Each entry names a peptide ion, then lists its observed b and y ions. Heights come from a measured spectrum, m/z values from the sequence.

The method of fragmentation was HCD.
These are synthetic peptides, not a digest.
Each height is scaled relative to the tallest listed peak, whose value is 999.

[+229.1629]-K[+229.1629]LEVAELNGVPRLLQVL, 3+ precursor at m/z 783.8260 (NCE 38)
1. 132.102[50] = y1
2. 231.170[60] = y2
3. 294.218[70] = b1²⁺
4. 350.760[60] = b2²⁺
5. 415.281[709] = b3²⁺
6. 464.815[350] = b4²⁺
7. 500.334[420] = b5²⁺
8. 564.855[999] = b6²⁺
9. 587.428[60] = b1
10. 621.397[280] = b7²⁺
11. 678.419[180] = b8²⁺
12. 700.512[20] = b2
13. 706.929[270] = b9²⁺
14. 756.464[140] = b10²⁺
15. 829.555[70] = b3
16. 838.551[310] = y7
17. 883.040[20] = b12²⁺
18. 928.623[40] = b4
19. 937.619[40] = y8
20. 994.641[290] = y9
21. 996.125[40] = b14²⁺
22. 999.660[50] = b5
23. 1060.154[100] = b15²⁺
24. 1108.684[190] = y10
25. 1109.688[160] = b16²⁺
26. 1128.703[70] = b6
27. 1221.768[80] = y11
28. 1350.810[50] = y12
29. 1421.848[40] = y13
30. 1520.916[20] = y14

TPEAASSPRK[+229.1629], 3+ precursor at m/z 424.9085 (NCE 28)
1. 199.108[140] = b2
2. 315.218[16] = y3²⁺
3. 328.150[47] = b3
4. 358.734[47] = y4²⁺
5. 376.276[16] = y1
6. 399.187[16] = b4
7. 402.250[125] = y5²⁺
8. 437.769[234] = y6²⁺
9. 473.288[608] = y7²⁺
10. 537.809[999] = y8²⁺
11. 586.335[296] = y9²⁺

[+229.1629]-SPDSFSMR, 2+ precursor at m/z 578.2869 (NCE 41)
1. 175.119[789] = y1
2. 306.159[100] = y2
3. 317.202[480] = b1
4. 393.191[70] = y3
5. 420.189[20] = y7²⁺
6. 529.282[609] = b3
7. 540.260[60] = y4
8. 616.314[529] = b4
9. 627.292[999] = y5
10. 742.319[90] = y6
11. 763.382[230] = b5
12. 839.372[300] = y7
13. 850.414[190] = b6

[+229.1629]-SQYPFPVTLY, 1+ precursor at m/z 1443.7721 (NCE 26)
1. 317.202[20] = b1
2. 445.261[150] = b2
3. 592.334[140] = y5
4. 608.324[739] = b3
5. 705.377[80] = b4
6. 739.403[20] = y6
7. 836.455[310] = y7
8. 852.445[999] = b5
9. 949.498[50] = b6
10. 999.519[170] = y8
11. 1048.567[629] = b7
12. 1127.577[40] = y9
13. 1149.614[340] = b8
14. 1262.698[539] = b9

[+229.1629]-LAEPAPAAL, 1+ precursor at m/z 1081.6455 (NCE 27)
1. 343.254[120] = b1
2. 371.229[240] = y4
3. 414.291[150] = b2
4. 442.266[10] = y5
5. 539.319[280] = y6
6. 543.334[999] = b3
7. 640.387[110] = b4
8. 668.361[40] = y7
9. 711.424[759] = b5
10. 739.398[30] = y8
11. 808.477[20] = b6
12. 879.514[160] = b7
13. 950.551[240] = b8

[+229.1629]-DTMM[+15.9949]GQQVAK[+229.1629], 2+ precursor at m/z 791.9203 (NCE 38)
1. 345.197[759] = b1
2. 376.276[899] = y1
3. 446.245[480] = b2
4. 447.313[999] = y2
5. 546.381[470] = y3
6. 577.285[589] = b3
7. 674.440[370] = y4
8. 724.321[70] = b4
9. 781.342[70] = b5
10. 802.498[150] = y5
11. 859.520[500] = y6
12. 909.401[110] = b6
13. 1037.459[120] = b7
14. 1136.528[70] = b8
15. 1207.565[70] = b9

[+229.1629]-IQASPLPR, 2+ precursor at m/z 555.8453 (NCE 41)
1. 175.119[340] = y1
2. 272.172[340] = y2
3. 343.254[420] = b1
4. 385.256[23] = y3
5. 471.313[477] = b2
6. 482.309[238] = y4
7. 542.350[465] = b3
8. 569.341[148] = y5
9. 629.382[999] = b4
10. 640.378[204] = y6
11. 726.435[68] = b5
12. 768.436[454] = y7
13. 839.519[284] = b6

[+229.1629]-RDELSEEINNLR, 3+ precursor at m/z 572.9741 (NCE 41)
1. 175.119[749] = y1
2. 193.639[120] = b1²⁺
3. 251.153[679] = b2²⁺
4. 288.203[150] = y2
5. 315.674[639] = b3²⁺
6. 372.216[90] = b4²⁺
7. 386.271[40] = b1
8. 402.246[200] = y3
9. 415.732[170] = b5²⁺
10. 480.253[480] = b6²⁺
11. 501.298[100] = b2
12. 516.289[549] = y4
13. 544.775[999] = b7²⁺
14. 601.317[190] = b8²⁺
15. 629.373[440] = y5
16. 658.338[290] = b9²⁺
17. 715.360[100] = b10²⁺
18. 743.425[40] = b4
19. 758.416[330] = y6
20. 771.902[40] = b11²⁺
21. 830.457[40] = b5
22. 887.458[160] = y7
23. 959.500[90] = b6
24. 974.490[220] = y8
25. 1087.574[70] = y9
26. 1088.542[190] = b7
27. 1201.626[20] = b8
28. 1216.617[40] = y10
29. 1315.669[20] = b9
30. 1331.644[20] = y11

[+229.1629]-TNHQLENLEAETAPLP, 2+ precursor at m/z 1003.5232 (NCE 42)
1. 116.071[303] = y1
2. 229.155[121] = y2
3. 326.207[91] = y3
4. 331.218[106] = b1
5. 445.261[409] = b2
6. 582.320[999] = b3
7. 590.320[515] = b8²⁺
8. 654.841[257] = b9²⁺
9. 690.359[61] = b10²⁺
10. 710.378[802] = b4
11. 823.462[318] = b5
12. 952.505[257] = b6
13. 1066.548[257] = b7
14. 1179.632[76] = b8
15. 1308.675[106] = b9
16. 1379.712[30] = b10
17. 1508.754[15] = b11

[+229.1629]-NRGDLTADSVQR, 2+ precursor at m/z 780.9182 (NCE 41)
1. 175.119[689] = y1
2. 303.178[100] = y2
3. 344.213[90] = b1
4. 443.751[70] = b6²⁺
5. 489.278[999] = y4
6. 500.314[110] = b2
7. 536.783[579] = b8²⁺
8. 557.336[40] = b3
9. 580.299[220] = b9²⁺
10. 604.305[30] = y5
11. 629.833[40] = b10²⁺
12. 672.363[320] = b4
13. 675.342[40] = y6
14. 693.862[70] = b11²⁺
15. 776.390[50] = y7
16. 886.494[40] = b6
17. 889.474[270] = y8
18. 957.531[80] = b7
19. 1061.522[100] = y10
20. 1072.558[539] = b8
21. 1159.590[120] = b9
22. 1258.659[60] = b10

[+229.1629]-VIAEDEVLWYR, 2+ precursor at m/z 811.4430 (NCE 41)
1. 175.119[749] = y1
2. 329.239[989] = b1
3. 338.182[200] = y2
4. 442.323[450] = b2
5. 513.360[240] = b3
6. 524.262[200] = y3
7. 637.346[150] = y4
8. 642.402[220] = b4
9. 647.327[10] = y10²⁺
10. 736.414[300] = y5
11. 757.429[669] = b5
12. 865.457[639] = y6
13. 886.472[999] = b6
14. 980.484[180] = y7
15. 985.540[440] = b7
16. 1098.624[150] = b8
17. 1109.526[70] = y8
18. 1180.563[220] = y9
19. 1293.647[270] = y10

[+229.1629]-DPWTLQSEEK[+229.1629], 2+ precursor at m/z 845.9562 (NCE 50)
1. 345.197[999] = b1
2. 376.276[190] = y1
3. 442.250[150] = b2
4. 505.318[80] = y2
5. 628.329[110] = b3
6. 634.361[30] = y3
7. 721.393[70] = y4
8. 729.377[50] = b4
9. 842.461[20] = b5
10. 849.452[20] = y5

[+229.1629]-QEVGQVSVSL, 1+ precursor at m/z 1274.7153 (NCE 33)
1. 358.229[290] = b1
2. 487.271[719] = b2
3. 586.340[509] = b3
4. 643.361[310] = b4
5. 771.420[999] = b5
6. 870.488[669] = b6
7. 957.520[569] = b7
8. 1056.589[250] = b8
9. 1143.621[180] = b9

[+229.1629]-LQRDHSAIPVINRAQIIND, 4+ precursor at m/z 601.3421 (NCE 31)
1. 134.045[140] = y1
2. 248.088[370] = y2
3. 346.528[10] = b7³⁺
4. 361.172[50] = y3
5. 371.724[90] = b4²⁺
6. 384.223[20] = b8³⁺
7. 416.573[20] = b9³⁺
8. 440.254[30] = b5²⁺
9. 449.596[10] = b10³⁺
10. 474.256[10] = y4
11. 483.770[30] = b6²⁺
12. 519.288[200] = b7²⁺
13. 575.830[629] = b8²⁺
14. 577.339[160] = b13³⁺
15. 578.328[20] = y10²⁺
16. 601.018[500] = b14³⁺
17. 624.357[50] = b9²⁺
18. 643.704[979] = b15³⁺
19. 673.891[170] = b10²⁺
20. 681.399[999] = b16³⁺
21. 719.094[629] = b17³⁺
22. 730.433[30] = b11²⁺
23. 742.441[30] = b4
24. 757.108[190] = b18³⁺
25. 943.496[20] = y8
26. 965.053[70] = b15²⁺
27. 1021.595[70] = b16²⁺
28. 1056.580[20] = y9
29. 1150.653[20] = b8